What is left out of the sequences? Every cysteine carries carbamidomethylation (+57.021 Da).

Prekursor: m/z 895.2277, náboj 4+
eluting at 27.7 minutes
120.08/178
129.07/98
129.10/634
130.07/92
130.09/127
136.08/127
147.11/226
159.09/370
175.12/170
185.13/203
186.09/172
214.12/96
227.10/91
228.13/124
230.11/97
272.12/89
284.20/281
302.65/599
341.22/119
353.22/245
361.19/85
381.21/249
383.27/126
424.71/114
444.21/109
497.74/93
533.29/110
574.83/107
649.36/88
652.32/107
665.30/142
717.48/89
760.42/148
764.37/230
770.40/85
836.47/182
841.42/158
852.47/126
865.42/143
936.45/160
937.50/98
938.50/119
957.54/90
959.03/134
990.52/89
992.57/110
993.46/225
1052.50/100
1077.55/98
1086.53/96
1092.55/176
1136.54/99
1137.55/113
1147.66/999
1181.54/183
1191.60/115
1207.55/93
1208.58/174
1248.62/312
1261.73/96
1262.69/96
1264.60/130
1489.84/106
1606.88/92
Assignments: y1 at 175.12, y6 3+ at 228.13, y8 at 836.47, y11 at 1147.66, y14 at 1489.84, y16 2+ at 852.47, y18 2+ at 959.03, b7 at 665.30, b8 at 764.37, b9 at 865.42, b10 at 936.45, b11 at 993.46, b12 at 1092.55, b13 at 1207.55, b14 at 1264.60, b9-NH3 2+ at 424.71, b23-H2O 2+ at 1086.53, int(TAG) at 230.11, int(GVD) at 272.12, int(IIG) at 284.20, int(VDTQ) at 444.21
ID: HAGDLGNVTAGVDGVANINVVDTQIPLTGPHSIIGR (confidence 0.90)
Chemical formula: C154H253N47O51; Matched intensity: 37%; Backbone bonds with an ion: 15 of 35; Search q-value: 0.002; Protein match: Superoxide dismutase [Cu-Zn] (LOC100840092, I1GRB8); Residues: 79-114; Species: Brachypodium distachyon; Neutral mass: 3576.882 Da; Order not shown by the fragments: H1-N7, V15-I18, N19-V20, V21-D22, T23-I25, P26-T28, G29-P30, H31-G35

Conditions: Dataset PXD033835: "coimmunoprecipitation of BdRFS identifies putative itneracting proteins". The sample was sourced from Brachypodium distachyon. Sample details: material: leaf; health: healthy; extract: co-immunoprecipitation eluate, in-gel trypsin digest. The peptides result from digestion with trypsin. Instrument: Q Exactive HF; fragmentation: HCD.